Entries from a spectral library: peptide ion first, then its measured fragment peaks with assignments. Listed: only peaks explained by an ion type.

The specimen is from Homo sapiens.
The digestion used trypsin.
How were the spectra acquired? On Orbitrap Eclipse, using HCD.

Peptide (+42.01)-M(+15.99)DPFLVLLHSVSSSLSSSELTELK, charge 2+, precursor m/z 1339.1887
129.102	196	y1-H2O
130.086	111	y1-NH3
147.113	236	y1
190.053	129	b1
217.133	172	internal PF-CO
245.128	152	internal PF
260.197	445	y2
305.080	133	b2
358.213	226	internal PFL
360.155	219	internal DPF
371.229	138	y3-H2O
389.240	146	y3
402.132	261	b3
457.279	211	internal PFLV
473.237	138	internal DPFL
485.203	214	b4-CH4SO
490.287	340	y4
521.206	261	a4
549.201	999	b4
570.369	152	internal PFLVL
598.288	296	b5-CH4SO
603.371	238	y5
662.285	919	b5
697.355	298	b6-CH4SO
761.352	803	b6
810.439	144	b7-CH4SO
819.445	143	y7
845.930	156	y16^2+
874.436	270	b7
906.480	178	y8
993.511	303	y9
1106.592	119	y10
1124.578	161	b9
1178.643	165	y22-NH3^2+
1187.139	371	y22^2+
1193.619	167	y11
1211.612	120	b10
1280.657	184	y12
1292.670	135	b11-H2O
1307.186	298	p-CH4SO^2+
1310.680	124	b11
1330.676	258	p-NH3^2+
1367.690	499	y13
1466.757	327	y14
1553.788	755	y15
1672.841	119	y16-H2O
1690.861	945	y16
1803.942	408	y17
1917.005	330	y18
1918.010	527	y18 13C
Certainty: 99%

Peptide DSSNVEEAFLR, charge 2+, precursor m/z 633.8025
120.081	168	F immonium
175.072	261	a2
175.119	202	y1
185.055	145	b2-H2O
202.083	136	internal SN
203.066	239	b2
272.088	166	b3-H2O
386.130	150	b4-H2O
387.115	59	b4-NH3
404.142	100	b4
435.270	154	y3
503.211	101	b5
506.311	231	y4
746.385	83	y6-H2O
764.393	999	y6
863.465	343	y7
977.506	234	y8
1047.515	60	y9-NH3
Certainty: 99%

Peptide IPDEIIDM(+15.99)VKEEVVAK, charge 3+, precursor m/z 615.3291
129.102	723	y1-H2O
130.086	321	y1-NH3
147.113	502	y1
183.148	233	a2
200.141	115	y2-H2O
211.145	118	b2
218.150	633	y2
317.218	164	y3
342.130	608	internal PDE
358.161	184	internal DEI
416.284	84	y4
427.219	104	a4
455.214	399	b4
492.788	79	y9-CH4SO^2+
524.789	123	y9^2+
550.301	93	y10-CH4SO^2+
568.299	187	b5
577.634	999	y15^3+
582.301	174	y10^2+
606.845	106	y11-CH4SO^2+
607.344	109	y11-CH4SO^2+ 13C
638.843	322	y11^2+
656.361	81	y6-H2O
663.391	86	y12-CH4SO^2+
674.371	170	y6
683.324	94	internal PDEIID
695.388	186	y12^2+
759.910	313	y13^2+
785.420	191	y14-CH4SO^2+
785.924	270	y14-CH4SO^2+ 13C
802.461	223	y7
817.424	594	y14^2+
865.949	312	y15^2+
866.449	369	y15^2+ 13C
901.530	110	y8
1048.568	92	y9
1099.600	147	y10-CH4SO
1163.597	169	y10
1212.682	120	y11-CH4SO
1276.679	103	y11
Certainty: 99%

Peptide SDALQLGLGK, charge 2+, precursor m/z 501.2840
129.102	524	y1-H2O
130.087	92	y1-NH3
147.113	183	y1
175.071	461	a2
203.066	999	b2
204.134	511	y2
274.103	712	b3
313.186	95	internal ALQ
317.219	181	y3
374.240	373	y4
487.323	501	y5
598.358	481	y6-NH3
615.383	420	y6
728.461	517	y7
799.505	332	y8
Certainty: 99%

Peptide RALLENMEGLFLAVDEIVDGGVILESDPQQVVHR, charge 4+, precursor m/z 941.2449
120.081	999	F immonium
175.119	175	y1
215.104	90	internal VD
217.082	91	internal ES
245.078	251	internal DE
312.180	110	y2
329.146	116	internal VDGG
344.145	112	internal VDE
358.159	86	internal DEI
411.246	174	y3
457.228	77	internal VDEI
499.247	112	b9-NH3^2+
507.759	130	b9^2+
564.298	193	b10^2+
629.316	84	b11-NH3^2+
637.829	343	b11^2+
694.377	239	b12^2+
817.438	128	y15^2+
828.436	102	b7
863.480	782	y7
924.482	291	y17^2+
957.484	121	b8
978.512	159	y8
1014.501	517	b9
1045.544	130	y19^2+
1065.546	278	y9
1103.067	283	y20^2+
1127.589	721	b10
1152.595	134	y21^2+
1188.116	208	y22^2+
1194.583	351	y10
1246.661	87	a11
1274.658	350	b11
1307.686	423	y11
1387.750	182	b12
1420.751	234	y12
1458.804	110	b13
Certainty: 99%